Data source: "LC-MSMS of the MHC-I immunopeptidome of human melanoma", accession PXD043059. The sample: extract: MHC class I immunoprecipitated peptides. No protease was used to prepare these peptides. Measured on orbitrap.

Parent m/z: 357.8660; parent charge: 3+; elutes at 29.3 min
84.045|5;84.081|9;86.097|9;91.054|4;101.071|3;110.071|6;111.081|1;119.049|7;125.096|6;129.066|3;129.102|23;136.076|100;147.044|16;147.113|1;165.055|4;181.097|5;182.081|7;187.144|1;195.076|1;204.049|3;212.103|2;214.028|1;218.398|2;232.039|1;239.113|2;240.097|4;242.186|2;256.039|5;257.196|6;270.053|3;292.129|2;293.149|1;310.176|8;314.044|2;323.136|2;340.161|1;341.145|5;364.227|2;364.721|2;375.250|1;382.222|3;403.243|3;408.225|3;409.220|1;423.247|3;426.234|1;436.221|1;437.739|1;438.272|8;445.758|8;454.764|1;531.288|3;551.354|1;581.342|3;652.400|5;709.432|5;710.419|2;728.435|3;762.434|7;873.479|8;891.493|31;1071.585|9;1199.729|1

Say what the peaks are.
182.081 -> y1, 310.176 -> y2, 438.272 -> y3, 551.354 -> y4, 652.400 -> y5, 454.764 -> y7 2+, 292.129 -> b2, 445.758 -> b7 2+, 293.149 -> y2-NH3, 382.222 -> y6-NH3 2+, 891.493 -> y7-NH3, 873.479 -> b7-NH3, 1071.585 -> p, 242.186 -> int(IK), 257.196 -> int(KK), 84.045 -> Q-NH3 immonium, 84.081 -> K-NH3 immonium, 86.097 -> L/I immonium, 101.071 -> Q immonium, 136.076 -> Y immonium

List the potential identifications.
YQQTIKKY
Estimated confidence: confident, 99%

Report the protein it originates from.
Dynactin subunit 1 (DCTN1, Q14203), residues 513 to 520.

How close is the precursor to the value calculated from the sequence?
That is an error of +0.1 ppm, since the calculated m/z is 357.8660.